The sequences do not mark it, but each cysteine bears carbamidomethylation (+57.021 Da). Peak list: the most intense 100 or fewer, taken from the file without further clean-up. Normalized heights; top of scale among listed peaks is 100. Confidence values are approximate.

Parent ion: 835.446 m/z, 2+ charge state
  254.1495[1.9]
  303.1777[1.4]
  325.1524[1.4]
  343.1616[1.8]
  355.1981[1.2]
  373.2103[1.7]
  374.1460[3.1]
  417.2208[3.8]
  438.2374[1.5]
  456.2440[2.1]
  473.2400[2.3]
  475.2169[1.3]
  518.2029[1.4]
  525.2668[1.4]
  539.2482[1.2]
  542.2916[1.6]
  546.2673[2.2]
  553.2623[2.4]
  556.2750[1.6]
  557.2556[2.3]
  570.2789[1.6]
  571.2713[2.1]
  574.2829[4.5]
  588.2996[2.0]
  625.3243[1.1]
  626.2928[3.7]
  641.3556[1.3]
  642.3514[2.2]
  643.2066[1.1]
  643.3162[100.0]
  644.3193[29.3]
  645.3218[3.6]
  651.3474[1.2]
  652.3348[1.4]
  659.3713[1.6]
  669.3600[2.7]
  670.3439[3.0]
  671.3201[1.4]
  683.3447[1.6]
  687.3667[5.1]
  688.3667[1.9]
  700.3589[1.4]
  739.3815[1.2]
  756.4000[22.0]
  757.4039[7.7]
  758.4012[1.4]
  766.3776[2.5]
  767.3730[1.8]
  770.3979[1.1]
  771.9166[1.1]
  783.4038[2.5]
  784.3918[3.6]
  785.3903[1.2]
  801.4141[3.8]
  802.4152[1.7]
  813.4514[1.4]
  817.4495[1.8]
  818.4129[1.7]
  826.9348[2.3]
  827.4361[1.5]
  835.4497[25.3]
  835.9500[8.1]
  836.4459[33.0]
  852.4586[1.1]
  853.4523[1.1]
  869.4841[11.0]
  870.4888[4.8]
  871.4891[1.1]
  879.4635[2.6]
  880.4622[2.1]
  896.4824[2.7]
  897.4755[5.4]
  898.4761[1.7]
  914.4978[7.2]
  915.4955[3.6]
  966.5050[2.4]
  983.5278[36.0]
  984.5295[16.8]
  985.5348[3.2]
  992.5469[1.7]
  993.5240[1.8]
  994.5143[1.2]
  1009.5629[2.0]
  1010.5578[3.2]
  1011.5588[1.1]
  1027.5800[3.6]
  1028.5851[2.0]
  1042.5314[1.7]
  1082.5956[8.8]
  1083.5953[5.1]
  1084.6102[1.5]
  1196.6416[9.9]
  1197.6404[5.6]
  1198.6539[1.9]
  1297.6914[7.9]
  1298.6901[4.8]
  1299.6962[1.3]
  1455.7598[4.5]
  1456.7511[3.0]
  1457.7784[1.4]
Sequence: ITGTTNVNLIPENQR
P(correct): 99%
Other possibilities: none
Formula: C70H120N22O25
Calculated mass: 1668.8795 Da
Share of listed intensity explained: 80%
Backbone bonds with an ion: 11 of 14
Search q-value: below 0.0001
Taxon: Myxococcus xanthus
Assigned peaks:
303.1777  y2
417.2208  y3
546.2673  y4
643.3162  y5
756.4000  y6
869.4841  y7
983.5278  y8
1082.5956  y9
1196.6416  y10
1297.6914  y11
1455.7598  y13
373.2103  b4
588.2996  b6
687.3667  b7
801.4141  b8
914.4978  b9
1027.5800  b10
626.2928  y5-NH3
739.3815  y6-NH3
852.4586  y7-NH3
966.5050  y8-NH3
770.3979  y14-NH3(2+)
254.1495  b3-H2O
355.1981  b4-H2O
456.2440  b5-H2O
571.2713  b6-NH3
669.3600  b7-H2O
670.3439  b7-NH3
783.4038  b8-H2O
784.3918  b8-NH3
896.4824  b9-H2O
897.4755  b9-NH3
1009.5629  b10-H2O
1010.5578  b10-NH3
659.3713  a7
826.9348  prec-NH3(2+)
835.4497  prec(2+)
644.3193  y5+i
645.3218  y5+2i
688.3667  b7+i
757.4039  y6+i
758.4012  y6+2i
785.3903  b8-NH3+i
802.4152  b8+i
827.4361  prec-NH3(2+)+i
835.9500  prec(2+)+i
870.4888  y7+i
871.4891  y7+2i
898.4761  b9-NH3+i
915.4955  b9+i
984.5295  y8+i
985.5348  y8+2i
1011.5588  b10-NH3+i
1028.5851  b10+i
1083.5953  y9+i
1197.6404  y10+i
1198.6539  y10+2i
1298.6901  y11+i
1299.6962  y11+2i
1456.7511  y13+i

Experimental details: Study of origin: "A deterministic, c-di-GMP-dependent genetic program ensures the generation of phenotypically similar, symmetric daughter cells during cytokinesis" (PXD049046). Organism(s): Myxococcus xanthus. Recorded for this sample: material: cells; treatment: biotin 100 µM and cephalexin 35 µg/ml; time: 4 h; medium: 1% CTT liquid medium; extract: streptavidin enrichment of biotinylated proteins, on-bead tryptic digest. Proteins were cut into peptides with trypsin. Instrument: Orbitrap Exploris 480, HCD.